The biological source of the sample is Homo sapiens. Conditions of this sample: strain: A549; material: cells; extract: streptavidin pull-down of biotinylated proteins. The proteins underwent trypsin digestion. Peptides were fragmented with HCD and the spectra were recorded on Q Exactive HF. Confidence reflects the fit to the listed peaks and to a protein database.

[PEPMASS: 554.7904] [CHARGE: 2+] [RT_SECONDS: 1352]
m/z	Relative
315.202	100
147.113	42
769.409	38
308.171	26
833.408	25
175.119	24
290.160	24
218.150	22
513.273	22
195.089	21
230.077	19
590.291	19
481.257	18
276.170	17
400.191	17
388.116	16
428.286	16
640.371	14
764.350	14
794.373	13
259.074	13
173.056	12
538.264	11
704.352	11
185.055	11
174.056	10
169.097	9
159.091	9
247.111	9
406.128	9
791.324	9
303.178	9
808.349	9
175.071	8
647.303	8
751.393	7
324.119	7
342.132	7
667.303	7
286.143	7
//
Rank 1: FKEM(+15.99)ELPAK 0.99
Chemical formula: C50H81N11O15S
Calculated monoisotopic mass: 1107.5634 Da
Precursor mass error: +2.5 ppm
Bond coverage: 7 of 8
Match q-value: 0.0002
Peak identities: y1 at 147.113, y2 at 218.150, y3 at 315.202, y4 at 428.286, y6 at 704.352, y7 at 833.408, y8++ at 481.257, b2 at 276.170, b6 at 794.373, y7-CH4SO at 769.409, EM(+15.99)E-H2O internal at 388.116, EM(+15.99)E internal at 406.128